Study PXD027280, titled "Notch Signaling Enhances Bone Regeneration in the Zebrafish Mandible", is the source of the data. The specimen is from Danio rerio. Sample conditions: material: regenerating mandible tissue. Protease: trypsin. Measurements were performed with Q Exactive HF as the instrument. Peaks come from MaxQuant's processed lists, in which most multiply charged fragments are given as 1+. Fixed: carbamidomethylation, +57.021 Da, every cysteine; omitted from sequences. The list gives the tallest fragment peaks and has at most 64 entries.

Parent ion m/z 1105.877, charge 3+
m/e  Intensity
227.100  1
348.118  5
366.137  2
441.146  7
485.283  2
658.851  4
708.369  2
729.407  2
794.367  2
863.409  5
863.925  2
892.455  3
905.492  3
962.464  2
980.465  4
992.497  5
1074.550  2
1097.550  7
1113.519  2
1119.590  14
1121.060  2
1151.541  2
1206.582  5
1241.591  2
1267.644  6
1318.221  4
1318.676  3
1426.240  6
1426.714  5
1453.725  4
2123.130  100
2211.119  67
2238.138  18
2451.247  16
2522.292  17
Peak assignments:
2123.130,y19+
2238.138,y20+
2522.292,y23+
2451.247,y22+
1119.590,y20++
1426.240,y26++
348.118,b3-H2O+
1318.221,y24++
905.492,y16++
794.367,b7+
Candidate sequences:
  DYSVSELANVDPSEGPVLSINAYLQRPPER (confidence 0.60)
Measured neutral mass: 3314.609 Da